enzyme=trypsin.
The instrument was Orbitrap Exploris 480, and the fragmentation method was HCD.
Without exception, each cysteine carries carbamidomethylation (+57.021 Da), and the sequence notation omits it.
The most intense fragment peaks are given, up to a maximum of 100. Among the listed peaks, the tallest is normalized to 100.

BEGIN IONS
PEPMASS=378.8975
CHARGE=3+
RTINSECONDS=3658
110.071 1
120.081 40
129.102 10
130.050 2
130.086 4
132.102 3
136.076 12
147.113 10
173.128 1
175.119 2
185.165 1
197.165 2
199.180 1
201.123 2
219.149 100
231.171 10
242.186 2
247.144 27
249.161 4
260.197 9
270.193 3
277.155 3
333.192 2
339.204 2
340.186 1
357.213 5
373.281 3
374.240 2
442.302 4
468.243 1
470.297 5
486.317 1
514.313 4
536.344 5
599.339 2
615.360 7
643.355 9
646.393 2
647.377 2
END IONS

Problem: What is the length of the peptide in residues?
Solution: Number of residues: 9.

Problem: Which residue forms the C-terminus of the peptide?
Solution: It is lysine (K).

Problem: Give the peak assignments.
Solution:
ion	m/z
y1+	147.113
y2+	260.197
y3+	373.281
y4+	536.344
b2+	242.186
b3+	357.213
b4+	470.297
b5+	599.339
y1-H2O+	129.102
y1-NH3+	130.086
y5-H2O+	647.377
b3-H2O+	339.204
b3-NH3+	340.186
a4+	442.302
immonium Y	136.076

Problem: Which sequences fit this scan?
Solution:
1. KLDIEYILK (0.99)

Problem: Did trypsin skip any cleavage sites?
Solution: Count: 1. Location: after K1.